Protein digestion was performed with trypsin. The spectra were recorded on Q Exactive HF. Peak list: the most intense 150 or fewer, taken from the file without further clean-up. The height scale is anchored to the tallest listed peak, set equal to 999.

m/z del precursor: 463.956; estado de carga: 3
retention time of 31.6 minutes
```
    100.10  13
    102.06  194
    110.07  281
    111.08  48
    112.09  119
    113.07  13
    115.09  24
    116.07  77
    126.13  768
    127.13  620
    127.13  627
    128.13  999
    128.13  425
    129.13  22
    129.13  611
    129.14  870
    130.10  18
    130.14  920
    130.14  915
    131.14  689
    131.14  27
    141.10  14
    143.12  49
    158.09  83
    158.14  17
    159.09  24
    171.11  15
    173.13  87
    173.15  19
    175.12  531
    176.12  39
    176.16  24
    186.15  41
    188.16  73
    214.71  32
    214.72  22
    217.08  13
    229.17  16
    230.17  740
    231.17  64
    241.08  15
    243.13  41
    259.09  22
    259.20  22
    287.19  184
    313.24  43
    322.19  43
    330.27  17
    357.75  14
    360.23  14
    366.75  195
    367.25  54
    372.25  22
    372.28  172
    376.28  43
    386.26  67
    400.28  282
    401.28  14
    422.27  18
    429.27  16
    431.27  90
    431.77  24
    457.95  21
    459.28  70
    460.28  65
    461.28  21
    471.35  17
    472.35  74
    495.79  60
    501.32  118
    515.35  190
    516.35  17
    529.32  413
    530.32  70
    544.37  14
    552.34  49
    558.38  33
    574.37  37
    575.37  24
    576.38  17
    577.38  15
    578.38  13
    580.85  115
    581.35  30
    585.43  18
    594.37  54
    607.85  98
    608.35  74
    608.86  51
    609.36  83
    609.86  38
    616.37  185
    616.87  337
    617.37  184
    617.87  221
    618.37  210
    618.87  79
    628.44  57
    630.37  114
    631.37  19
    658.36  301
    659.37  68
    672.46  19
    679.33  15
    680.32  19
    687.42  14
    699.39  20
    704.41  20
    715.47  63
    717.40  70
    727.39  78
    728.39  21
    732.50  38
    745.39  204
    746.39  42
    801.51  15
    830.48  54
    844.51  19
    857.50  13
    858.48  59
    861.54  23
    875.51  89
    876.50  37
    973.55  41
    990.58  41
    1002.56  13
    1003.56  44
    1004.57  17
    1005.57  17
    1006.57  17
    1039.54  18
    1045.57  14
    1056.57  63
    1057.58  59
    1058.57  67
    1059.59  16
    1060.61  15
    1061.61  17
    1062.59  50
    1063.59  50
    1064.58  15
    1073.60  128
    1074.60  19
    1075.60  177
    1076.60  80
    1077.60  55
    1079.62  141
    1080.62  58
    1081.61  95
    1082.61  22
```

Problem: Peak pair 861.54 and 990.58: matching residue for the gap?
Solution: The observed gap, 129.04, agrees with the residue mass of glutamate (E), 129.04.

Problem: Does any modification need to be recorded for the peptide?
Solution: Yes, list a TMT 6/10/11-plex tag on the N-terminus and a TMT 6/10/11-plex tag on K7.

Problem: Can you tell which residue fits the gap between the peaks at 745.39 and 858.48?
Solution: For a gap of 113.09, the match is leucine or isoleucine (L/I), with residue mass 113.08.

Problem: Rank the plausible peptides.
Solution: [TMT6plex]-GIEESLK[TMT6plex]R
Conf.: very strong
Lower-ranked matches: none close

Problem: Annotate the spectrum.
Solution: E immonium at 102.06; R-NH3 immonium at 112.09; reporter ion at 126.13; reporter ion at 127.13; reporter ion at 127.13; reporter ion at 128.13; reporter ion at 128.13; reporter ion at 129.13; reporter ion at 129.13; reporter ion at 129.14; reporter ion at 130.14; reporter ion at 130.14; reporter ion at 131.14; reporter ion at 131.14; y1-NH3 at 158.09; y1 at 175.12; y1 isotope at 176.12; ES internal at 217.08; cleaved tag at 230.17; cleaved tag isotope at 231.17; EE-H2O internal at 241.08; IE internal at 243.13; EE internal at 259.09; a1 at 259.20; b1 at 287.19; y4-H2O++ at 357.75; y4++ at 366.75; y4++ isotope at 367.25; a2 at 372.28; b2 at 400.28; b2 isotope at 401.28; y5-H2O++ at 422.27; y5++ at 431.27; y5++ isotope at 431.77; parent-H2O+++ at 457.95; LK[TMT6plex] internal at 471.35; y6++ at 495.79; a3 at 501.32; y2-NH3 at 515.35; y2-NH3 isotope at 516.35; b3 at 529.32; b3 isotope at 530.32; y7++ at 552.34; SLK[TMT6plex] internal at 558.38; y3-NH3 at 628.44; a4 at 630.37; a4 isotope at 631.37; b4 at 658.36; b4 isotope at 659.37; ESLK[TMT6plex] internal at 687.42; y4-NH3 at 715.47; a5 at 717.40; b5-H2O at 727.39; b5-H2O isotope at 728.39; y4 at 732.50; b5 at 745.39; b5 isotope at 746.39; a6 at 830.48; y5-NH3 at 844.51; b6 at 858.48; y5 at 861.54; y6-NH3 at 973.55; y6 at 990.58

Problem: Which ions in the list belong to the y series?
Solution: y1, y4, y5, y6 and y7.

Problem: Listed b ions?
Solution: b1, b2, b3, b4, b5 and b6.

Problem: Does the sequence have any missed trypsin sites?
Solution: 1 in total, after K7.